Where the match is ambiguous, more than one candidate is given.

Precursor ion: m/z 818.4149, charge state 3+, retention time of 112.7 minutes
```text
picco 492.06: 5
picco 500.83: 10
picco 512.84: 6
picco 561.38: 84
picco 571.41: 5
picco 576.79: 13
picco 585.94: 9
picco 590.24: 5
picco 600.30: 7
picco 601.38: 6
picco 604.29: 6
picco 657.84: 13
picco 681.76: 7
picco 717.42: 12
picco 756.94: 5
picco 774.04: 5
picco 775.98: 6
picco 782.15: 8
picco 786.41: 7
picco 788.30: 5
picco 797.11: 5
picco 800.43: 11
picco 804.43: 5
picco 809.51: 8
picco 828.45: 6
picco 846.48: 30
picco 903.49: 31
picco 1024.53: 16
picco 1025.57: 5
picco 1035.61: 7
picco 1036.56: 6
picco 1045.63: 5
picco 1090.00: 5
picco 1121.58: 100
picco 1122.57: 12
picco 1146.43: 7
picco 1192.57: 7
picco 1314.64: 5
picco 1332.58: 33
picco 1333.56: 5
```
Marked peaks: 590.24 y5, 1024.53 y9, 512.84 y9²⁺, 1121.58 y10 +P, 561.38 y10²⁺, 1192.57 y11 +A, 775.98 y14²⁺ +PC(cam)T, 604.29 b3 +(tmt)-C(cam)LT, 717.42 b4 +L, 846.48 b5 +E, 903.49 b6 +G, 500.83 b7²⁺ +P, 1332.58 b10 +C(cam)TA, 1314.64 b10-H2O, 657.84 b10-H2O²⁺, 1122.57 y10 13C, 1333.56 b10 13C
Match: (tmt)-C(cam)LTLEGPC(cam)TAPPVTHWAASR
Est. probability: 99%
Could also be: none close
Mods: a TMT 6/10/11-plex tag on the N-terminus, carbamidomethylation on C1 and carbamidomethylation on C8; Molecular formula: C104[13C]4H170N29[15N]O31S2; Theoretical neutral mass: 2452.2194 Da; Precursor error: +1.4 ppm; Intensity explained: 71%; Protein: Adrenocortical dysplasia protein homolog (ACD, Q96AP0); Position in protein: 192-211; Measured neutral mass: 2452.223 Da; Cleavage: one end was not made by the enzyme; Order not fixed by the main ion series: C1-T3, C8-T9, P12-H15, W16-R20

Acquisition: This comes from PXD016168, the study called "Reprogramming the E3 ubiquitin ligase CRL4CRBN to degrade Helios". organism=Homo sapiens. The sample: run type: fraction series; strain: Jurkat; material: cells; health: T-cell acute lymphoblastic leukemia cell line; time: 4 hours; tmt channels: vehicle (DMSO) x3, ALV1 1 µM, ALV2 1 µM; fraction: 2. Enzyme: trypsin. Run on Orbitrap Fusion Lumos, fragmented with CID. Fragment tolerance: 0.5 m/z.